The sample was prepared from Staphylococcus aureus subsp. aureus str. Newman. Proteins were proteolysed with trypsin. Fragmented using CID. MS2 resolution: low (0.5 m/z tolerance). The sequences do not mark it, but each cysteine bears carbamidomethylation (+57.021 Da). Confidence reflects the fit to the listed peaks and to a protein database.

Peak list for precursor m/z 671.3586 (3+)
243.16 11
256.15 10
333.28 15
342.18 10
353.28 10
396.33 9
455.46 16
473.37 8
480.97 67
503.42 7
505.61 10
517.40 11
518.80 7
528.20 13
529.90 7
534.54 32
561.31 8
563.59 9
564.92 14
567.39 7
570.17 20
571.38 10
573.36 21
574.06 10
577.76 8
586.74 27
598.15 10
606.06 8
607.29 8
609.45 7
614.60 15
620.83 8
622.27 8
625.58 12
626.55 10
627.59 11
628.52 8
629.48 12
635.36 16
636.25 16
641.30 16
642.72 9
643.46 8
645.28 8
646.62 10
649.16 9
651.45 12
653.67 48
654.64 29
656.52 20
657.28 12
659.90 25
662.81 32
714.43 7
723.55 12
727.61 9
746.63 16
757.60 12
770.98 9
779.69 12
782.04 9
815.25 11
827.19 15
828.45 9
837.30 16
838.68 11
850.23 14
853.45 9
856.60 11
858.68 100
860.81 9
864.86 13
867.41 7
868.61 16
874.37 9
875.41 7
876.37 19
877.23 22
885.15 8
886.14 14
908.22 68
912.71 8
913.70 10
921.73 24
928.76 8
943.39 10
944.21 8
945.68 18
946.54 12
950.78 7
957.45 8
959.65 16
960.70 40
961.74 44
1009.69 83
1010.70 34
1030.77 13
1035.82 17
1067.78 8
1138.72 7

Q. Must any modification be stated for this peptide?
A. Yes. Reportable: a heavy SILAC label on K19.

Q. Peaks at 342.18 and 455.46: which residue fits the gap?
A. The spacing of 113.28 matches leucine or isoleucine (L/I), whose residue mass is 113.08.

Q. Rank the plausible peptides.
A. NQVILTGNNIAQGTFNATK(+8)
Chance of being right: 99%
Runners-up: none in contention

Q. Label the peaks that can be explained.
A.
- 653.67: b(13)-H2O 2+
- 534.54: b(10) 2+
- 662.81: b(13) 2+
- 570.17: b(11) 2+
- 945.68: y(9)
- 455.46: b(4)
- 746.63: y(7)
- 779.69: y(15) 2+
- 946.54: y(9) isotope
- 243.16: b(2)
- 856.60: y(8)-H2O
- 342.18: b(3)
- 256.15: y(2)
- 1067.78: b(10)
- 473.37: y(9) 2+
- 529.90: y(10) 2+
- 1138.72: b(11)

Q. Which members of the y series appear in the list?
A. y2, y7, y9, y10 and y15.

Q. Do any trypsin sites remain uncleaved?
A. No missed cleavages.